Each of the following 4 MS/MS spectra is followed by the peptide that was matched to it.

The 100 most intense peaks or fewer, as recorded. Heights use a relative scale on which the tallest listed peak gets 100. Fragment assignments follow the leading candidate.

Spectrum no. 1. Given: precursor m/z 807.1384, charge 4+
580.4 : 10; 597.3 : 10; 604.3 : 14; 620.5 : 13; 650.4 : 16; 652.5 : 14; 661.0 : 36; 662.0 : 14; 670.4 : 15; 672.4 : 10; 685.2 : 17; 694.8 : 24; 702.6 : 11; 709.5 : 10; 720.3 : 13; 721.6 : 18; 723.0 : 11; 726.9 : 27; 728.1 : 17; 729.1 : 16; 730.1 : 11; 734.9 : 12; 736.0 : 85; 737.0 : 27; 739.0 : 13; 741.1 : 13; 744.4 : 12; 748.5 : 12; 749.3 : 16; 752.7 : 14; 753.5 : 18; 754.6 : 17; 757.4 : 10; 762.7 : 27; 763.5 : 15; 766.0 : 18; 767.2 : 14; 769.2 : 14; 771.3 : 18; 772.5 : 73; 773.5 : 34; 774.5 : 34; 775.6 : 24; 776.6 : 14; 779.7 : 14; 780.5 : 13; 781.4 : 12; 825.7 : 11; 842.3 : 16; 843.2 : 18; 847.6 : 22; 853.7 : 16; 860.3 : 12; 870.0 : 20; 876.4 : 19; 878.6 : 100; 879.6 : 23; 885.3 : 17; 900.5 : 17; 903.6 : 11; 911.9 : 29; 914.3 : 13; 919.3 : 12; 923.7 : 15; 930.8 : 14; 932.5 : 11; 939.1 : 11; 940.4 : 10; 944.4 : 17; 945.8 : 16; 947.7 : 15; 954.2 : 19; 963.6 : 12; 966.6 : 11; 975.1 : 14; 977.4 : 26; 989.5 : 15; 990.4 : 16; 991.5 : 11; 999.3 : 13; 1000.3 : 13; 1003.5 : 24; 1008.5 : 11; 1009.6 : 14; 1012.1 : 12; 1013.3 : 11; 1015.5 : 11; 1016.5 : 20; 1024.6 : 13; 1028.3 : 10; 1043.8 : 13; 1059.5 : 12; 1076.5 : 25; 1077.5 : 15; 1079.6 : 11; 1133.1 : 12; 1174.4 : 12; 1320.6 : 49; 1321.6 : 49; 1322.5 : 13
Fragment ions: y6 at 748.5, y7 +Q at 876.4, y8 +L at 989.5, y9 +S at 1076.5, y11 +PF at 1320.6, y11^2 at 661.0, y13^2 +SK(+8.01) at 772.5, y15^2 +PD at 878.6, b8 at 1003.5, b12^2 at 736.0, y9 M+1 at 1077.5, y11 M+1 at 1321.6
Shortlist: {"C(+57.02)K(+8.01)LEEMGFK(+8.01)DTDPDSK(+8.01)PFSLQETYEAK(+8.01)": "near certain, 99%"}

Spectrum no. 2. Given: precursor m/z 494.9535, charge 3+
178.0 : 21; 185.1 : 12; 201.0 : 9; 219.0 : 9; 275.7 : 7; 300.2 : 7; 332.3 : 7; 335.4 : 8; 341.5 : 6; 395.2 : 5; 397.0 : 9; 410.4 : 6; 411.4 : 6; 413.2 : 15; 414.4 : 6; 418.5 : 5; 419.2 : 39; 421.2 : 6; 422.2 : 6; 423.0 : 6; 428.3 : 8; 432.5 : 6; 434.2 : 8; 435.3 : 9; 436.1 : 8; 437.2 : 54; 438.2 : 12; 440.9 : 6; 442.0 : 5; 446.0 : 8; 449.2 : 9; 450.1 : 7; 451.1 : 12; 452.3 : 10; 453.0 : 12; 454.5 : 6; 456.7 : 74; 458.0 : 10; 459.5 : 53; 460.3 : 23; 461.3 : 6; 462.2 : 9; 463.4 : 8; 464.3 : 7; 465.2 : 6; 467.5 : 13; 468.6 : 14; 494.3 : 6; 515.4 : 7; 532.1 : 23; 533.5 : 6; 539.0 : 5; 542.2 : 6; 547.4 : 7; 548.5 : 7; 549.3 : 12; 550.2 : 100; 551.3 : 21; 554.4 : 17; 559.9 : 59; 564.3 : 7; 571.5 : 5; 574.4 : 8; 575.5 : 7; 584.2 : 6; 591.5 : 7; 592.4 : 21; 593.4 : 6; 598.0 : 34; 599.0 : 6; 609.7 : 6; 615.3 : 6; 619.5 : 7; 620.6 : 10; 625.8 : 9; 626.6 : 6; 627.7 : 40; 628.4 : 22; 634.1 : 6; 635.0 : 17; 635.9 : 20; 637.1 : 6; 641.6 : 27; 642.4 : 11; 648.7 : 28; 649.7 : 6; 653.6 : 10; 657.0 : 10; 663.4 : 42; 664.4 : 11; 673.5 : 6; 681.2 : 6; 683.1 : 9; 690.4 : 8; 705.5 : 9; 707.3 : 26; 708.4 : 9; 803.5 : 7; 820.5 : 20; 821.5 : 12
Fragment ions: y1 +R(+10.01) at 185.1, y2 +D at 300.2, y3 +H at 437.2, y4 +L at 550.2, y5 +L at 663.4, y9^2 at 559.9, y10^2 +K(+8.01) at 627.7, y11^3 +L at 456.7, b6 at 707.3, b7 +I at 820.5, b8^2 +L at 467.5, b10^2 +LH at 592.4, a2 at 201.0, y10^3 or y3-H2O at 419.2, y3 M+1 at 438.2, y4 M+1 at 551.3, y5 M+1 at 664.4, b6 M+1 at 708.4, b7 M+1 at 821.5
Shortlist: {"DLK(+8.01)VENILLHDR(+10.01)": "near certain, 99%"}

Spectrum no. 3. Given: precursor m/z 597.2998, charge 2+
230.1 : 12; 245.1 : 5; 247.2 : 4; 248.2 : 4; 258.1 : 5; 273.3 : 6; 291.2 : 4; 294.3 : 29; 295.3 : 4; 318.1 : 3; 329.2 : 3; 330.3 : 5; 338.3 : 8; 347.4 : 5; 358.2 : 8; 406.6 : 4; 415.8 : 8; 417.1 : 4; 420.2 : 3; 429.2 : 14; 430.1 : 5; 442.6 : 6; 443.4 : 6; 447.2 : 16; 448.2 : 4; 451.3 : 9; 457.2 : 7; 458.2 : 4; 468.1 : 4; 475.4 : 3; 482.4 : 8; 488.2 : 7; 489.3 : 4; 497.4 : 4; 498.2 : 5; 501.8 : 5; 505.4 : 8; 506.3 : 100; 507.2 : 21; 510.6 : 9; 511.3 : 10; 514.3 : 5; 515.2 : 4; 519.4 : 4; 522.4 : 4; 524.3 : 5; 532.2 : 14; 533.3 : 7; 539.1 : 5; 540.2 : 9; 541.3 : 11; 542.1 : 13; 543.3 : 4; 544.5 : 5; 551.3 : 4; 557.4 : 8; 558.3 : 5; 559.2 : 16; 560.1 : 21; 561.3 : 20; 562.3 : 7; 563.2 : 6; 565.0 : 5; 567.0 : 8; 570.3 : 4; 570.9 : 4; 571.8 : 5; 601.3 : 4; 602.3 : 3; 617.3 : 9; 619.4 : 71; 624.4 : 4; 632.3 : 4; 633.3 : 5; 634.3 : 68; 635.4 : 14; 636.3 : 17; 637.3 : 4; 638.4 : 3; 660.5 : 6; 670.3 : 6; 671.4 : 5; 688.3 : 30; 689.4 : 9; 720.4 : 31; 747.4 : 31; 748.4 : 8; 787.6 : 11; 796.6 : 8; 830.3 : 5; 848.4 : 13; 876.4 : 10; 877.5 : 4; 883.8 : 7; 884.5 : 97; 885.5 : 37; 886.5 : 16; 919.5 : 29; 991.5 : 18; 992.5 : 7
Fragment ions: y2 +LR(+6.02) at 294.3, y4 +PD at 506.3, y5 +Q at 634.3, y6 +I at 747.4, y7 +E at 876.4, y8 +D at 991.5, b3 +AMD at 318.1, b4 +E at 447.2, b5 +I at 560.1, b6 +Q at 688.3, y5-NH3 at 617.3, b4-H2O at 429.2, b5-H2O at 542.1, b6-H2O at 670.3, a5 at 532.2, b4-H2O M+1 at 430.1, b4 M+1 at 448.2, y4 M+1 at 507.2, b5-H2O M+1 at 543.3, y5 M+1 at 635.4, b6 M+1 at 689.4, y6 M+1 at 748.4, y7 M+1 at 877.5, y8 M+1 at 992.5
Shortlist: {"AMDEIQPDLR(+6.02)": "near certain, 99%"}

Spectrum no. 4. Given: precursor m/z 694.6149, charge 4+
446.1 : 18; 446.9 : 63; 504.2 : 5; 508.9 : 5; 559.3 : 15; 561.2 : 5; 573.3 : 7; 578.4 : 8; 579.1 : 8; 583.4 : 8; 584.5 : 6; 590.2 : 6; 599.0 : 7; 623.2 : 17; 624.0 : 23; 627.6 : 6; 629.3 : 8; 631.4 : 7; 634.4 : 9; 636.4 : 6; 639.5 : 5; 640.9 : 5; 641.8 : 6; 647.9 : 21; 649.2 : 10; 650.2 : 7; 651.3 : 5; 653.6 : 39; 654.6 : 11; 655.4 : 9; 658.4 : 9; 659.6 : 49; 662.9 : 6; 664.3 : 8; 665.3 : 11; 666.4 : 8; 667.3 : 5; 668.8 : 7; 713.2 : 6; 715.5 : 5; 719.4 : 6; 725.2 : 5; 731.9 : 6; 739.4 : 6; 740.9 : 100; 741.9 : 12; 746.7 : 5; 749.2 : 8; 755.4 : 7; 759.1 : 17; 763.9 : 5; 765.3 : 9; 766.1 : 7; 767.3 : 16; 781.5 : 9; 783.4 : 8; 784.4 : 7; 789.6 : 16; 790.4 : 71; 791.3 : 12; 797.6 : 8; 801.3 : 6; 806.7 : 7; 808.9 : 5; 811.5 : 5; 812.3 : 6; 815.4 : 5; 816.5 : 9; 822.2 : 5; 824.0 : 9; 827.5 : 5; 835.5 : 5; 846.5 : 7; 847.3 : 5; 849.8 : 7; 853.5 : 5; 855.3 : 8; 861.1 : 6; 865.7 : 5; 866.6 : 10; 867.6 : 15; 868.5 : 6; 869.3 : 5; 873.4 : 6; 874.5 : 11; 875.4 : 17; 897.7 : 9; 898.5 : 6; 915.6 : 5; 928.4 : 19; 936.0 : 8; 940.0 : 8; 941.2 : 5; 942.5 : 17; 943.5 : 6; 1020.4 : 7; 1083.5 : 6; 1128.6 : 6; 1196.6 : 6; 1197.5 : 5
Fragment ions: y5 at 629.3, y7^2 +PR(+10.01) at 446.9, y12^2 at 740.9, y13^2 +V at 790.4, y16^2 +EGL at 940.0, y17^3 +N at 665.3, b6 at 783.4, b16^2 at 942.5, y13-H2O^2 at 781.5, y15-H2O^2 at 866.6, y15^2 or y7-NH3 at 875.4
Shortlist: {"K(+8.01)LTWFVNEGLVDGWDDPR(+10.01)FPTVR(+10.01)": "near certain, 99%"}

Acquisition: The biological material was derived from Homo sapiens. Conditions of this sample: strain: RPE-1; material: cell lysate; extract: GFP nanotrap immunoprecipitation; silac channels: GFP (light), GFP-SNX3 (medium), GFP-SNX12 (heavy). Proteins were digested with trypsin. Which instrument and fragmentation? LTQ Orbitrap Velos and CID. Fragment masses are of low resolution, good to about 0.5 m/z.